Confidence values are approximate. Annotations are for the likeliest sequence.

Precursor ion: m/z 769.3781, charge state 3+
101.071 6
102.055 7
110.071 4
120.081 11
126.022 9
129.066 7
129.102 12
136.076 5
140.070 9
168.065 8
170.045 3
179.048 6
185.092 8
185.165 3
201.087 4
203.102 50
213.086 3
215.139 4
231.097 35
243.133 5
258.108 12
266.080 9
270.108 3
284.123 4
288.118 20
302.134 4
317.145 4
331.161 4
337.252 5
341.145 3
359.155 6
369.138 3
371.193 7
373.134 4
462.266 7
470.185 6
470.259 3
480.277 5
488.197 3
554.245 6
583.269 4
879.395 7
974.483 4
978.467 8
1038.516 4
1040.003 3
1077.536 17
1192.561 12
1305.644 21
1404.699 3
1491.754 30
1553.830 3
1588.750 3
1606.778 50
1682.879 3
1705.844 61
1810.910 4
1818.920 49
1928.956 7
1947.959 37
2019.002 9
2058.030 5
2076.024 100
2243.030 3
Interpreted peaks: 101.071: GA-CO internal, 102.055: imm E, 129.066: GA internal, 179.048: y1, 201.087: AE internal, 203.102: a2, 213.086: b2-H2O, 215.139: EL-CO internal, 231.097: b2, 243.133: EL internal, 258.108: EGA internal, 266.080: y2, 270.108: b3-H2O, 284.123: VDS-H2O internal, 288.118: b3, 302.134: VDS internal, 331.161: a4, 341.145: b4-H2O, 359.155: b4, 371.193: GAEL internal, 470.185: b5-H2O, 488.197: b5, 583.269: b6-H2O, 879.395: y7, 974.483: y17++, 978.467: y8, 1038.516: y19++, 1077.536: y9, 1192.561: y10, 1305.644: y11, 1404.699: y12, 1491.754: y13, 1588.750: y14-H2O, 1606.778: y14, 1705.844: y15, 1818.920: y16, 1947.959: y17, 2019.002: y18, 2058.030: y19-H2O, 2076.024: y19
Candidates:
* TEGAELVDSVLDVVRKEAESC[Carbamidomethyl]: 99%
Calculated monoisotopic mass: 2305.1108 Da | Backbone bonds with an ion: 15 of 20 | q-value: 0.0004 | Stretches of unproven order: T1-E2, R15-E19

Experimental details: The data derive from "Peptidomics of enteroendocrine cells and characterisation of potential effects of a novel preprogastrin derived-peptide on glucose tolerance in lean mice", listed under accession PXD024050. The sample is from Mus musculus. Note that the peptides were measured with no protease digestion. Mass spectrometer: Q Exactive.